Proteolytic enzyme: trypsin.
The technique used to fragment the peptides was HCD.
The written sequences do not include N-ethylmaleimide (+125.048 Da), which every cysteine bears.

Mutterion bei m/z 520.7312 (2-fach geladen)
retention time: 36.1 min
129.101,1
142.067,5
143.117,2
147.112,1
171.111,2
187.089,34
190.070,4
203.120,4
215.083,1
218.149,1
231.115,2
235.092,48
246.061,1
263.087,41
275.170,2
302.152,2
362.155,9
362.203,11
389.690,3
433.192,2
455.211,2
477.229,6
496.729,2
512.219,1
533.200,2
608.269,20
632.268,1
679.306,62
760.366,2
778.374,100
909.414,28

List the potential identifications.
#1 MMVAMDSGAK [0.99]

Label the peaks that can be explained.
{"147.112": "y1", "218.149": "y2", "275.170": "y3", "362.203": "y4", "477.229": "y5", "608.269": "y6", "679.306": "y7", "778.374": "y8", "389.690": "y8 2+", "909.414": "y9", "455.211": "y9 2+", "263.087": "b2", "362.155": "b3", "433.192": "b4", "129.101": "y1-H2O", "760.366": "y8-H2O", "235.092": "a2", "512.219": "prec-NH3 2+", "143.117": "internal VA-CO", "171.111": "internal VA", "203.120": "internal MV-CO", "231.115": "internal MV", "302.152": "internal MVA"}